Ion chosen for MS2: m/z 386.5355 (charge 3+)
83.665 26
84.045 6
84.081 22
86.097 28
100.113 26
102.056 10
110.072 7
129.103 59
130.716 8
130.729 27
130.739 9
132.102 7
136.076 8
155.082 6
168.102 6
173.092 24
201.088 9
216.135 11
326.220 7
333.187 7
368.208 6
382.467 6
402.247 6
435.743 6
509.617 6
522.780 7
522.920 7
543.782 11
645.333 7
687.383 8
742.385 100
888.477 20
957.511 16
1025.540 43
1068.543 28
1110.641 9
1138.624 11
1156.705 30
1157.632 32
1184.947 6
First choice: AESKPNENRL, 0.99
Modifications: none; Chemical formula: C47H80N16O18; Precursor mass error: +0.9 ppm; Share of listed intensity explained: 41%; Cleavages seen: 7 of 9; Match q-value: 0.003; Protein: Nipped-B-like protein (NIPBL, Q6KC79); Taxon: Homo sapiens
Marked peaks:
84.045  imm E-H2O
84.081  imm K-NH3
86.097  imm L/I
102.056  imm E
132.102  y_1
173.092  a_2
201.088  b_2
402.247  y_3
435.743  y_7 2+
543.782  y_9 2+
645.333  y_5
742.385  y_6
957.511  y_8
1068.543  y_9-H2O

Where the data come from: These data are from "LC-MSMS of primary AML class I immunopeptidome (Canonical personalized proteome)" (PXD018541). The sample was sourced from Homo sapiens. Experimental condition: material: xenograft tumor from NSG mouse; clinical group: acute myeloid leukemia; extract: MHC class I peptides. Measurement was carried out with no protease digestion. These spectra were measured on Q Exactive HF.